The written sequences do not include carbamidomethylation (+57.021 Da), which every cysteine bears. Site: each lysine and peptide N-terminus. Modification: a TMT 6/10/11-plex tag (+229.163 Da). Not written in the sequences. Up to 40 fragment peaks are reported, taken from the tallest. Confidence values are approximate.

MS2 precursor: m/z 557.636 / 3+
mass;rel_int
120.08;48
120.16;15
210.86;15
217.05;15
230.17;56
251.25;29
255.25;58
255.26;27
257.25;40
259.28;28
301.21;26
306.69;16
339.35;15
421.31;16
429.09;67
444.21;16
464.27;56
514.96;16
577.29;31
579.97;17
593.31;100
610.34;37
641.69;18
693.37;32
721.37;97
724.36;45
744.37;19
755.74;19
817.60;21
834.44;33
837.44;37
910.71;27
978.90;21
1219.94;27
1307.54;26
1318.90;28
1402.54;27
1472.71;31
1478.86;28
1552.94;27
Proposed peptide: AYEQILFTEATR
Confidence in the match: secure
Mods: only the fixed ones | Chemical formula: C73[13C]4H120N17[15N]O23 | Share of listed intensity explained: 40% | Bond coverage: 7 of 11 | Source protein: 26S proteasome non-ATPase regulatory subunit 8 (A0A3Q2C9F3) | Protein positions: 193-204 | Observed mass: 1669.886 Da
Matched peaks: y5 577.29, y6 724.36, y7 837.44, b1 301.21, b2 464.27, b3 593.31, b4 721.37, a4 693.37, imm(F) 120.08, whole tag 230.17

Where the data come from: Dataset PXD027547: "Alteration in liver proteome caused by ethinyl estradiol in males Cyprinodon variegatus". Sampled organism(s): Cyprinodon variegatus. Experimental condition: run type: fraction series; material: liver; sex: male; TMT mix: 5 ethinyl estradiol 100 ng/L pools and 5 solvent control (DMSO) pools; time: 7 days exposure. Cleaved with trypsin. Acquired on LTQ Orbitrap Elite.